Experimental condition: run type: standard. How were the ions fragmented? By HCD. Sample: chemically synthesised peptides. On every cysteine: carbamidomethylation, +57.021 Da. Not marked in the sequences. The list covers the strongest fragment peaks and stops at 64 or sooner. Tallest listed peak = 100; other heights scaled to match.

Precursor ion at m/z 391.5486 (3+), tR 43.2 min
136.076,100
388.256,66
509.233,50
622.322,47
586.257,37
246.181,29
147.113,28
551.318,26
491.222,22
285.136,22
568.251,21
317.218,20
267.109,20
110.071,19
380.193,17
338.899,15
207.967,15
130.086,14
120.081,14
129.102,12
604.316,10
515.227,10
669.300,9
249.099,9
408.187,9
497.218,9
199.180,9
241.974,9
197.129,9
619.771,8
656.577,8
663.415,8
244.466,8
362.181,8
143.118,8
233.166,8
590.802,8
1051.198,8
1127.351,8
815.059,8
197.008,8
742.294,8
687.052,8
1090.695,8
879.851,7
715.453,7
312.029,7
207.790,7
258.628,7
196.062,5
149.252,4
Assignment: EHLELYAAVK, probability 0.99
Mods: none
Formula: C54H85N13O16
Calculated mass: 1171.6237 Da
Bond coverage: 8 of 9
Neutral mass: 1171.624 Da
Stretches of unproven order: E1-H2
Peak assignments: 110.071 [imm. H]; 129.102 [y1-18]; 130.086 [y1-17]; 136.076 [imm. Y]; 147.113 [y1]; 246.181 [y2]; 249.099 [b2-18]; 267.109 [b2]; 317.218 [y3]; 362.181 [b3-18]; 380.193 [b3]; 388.256 [y4]; 491.222 [b4-18]; 509.233 [b4]; 551.318 [y5]; 622.322 [b5]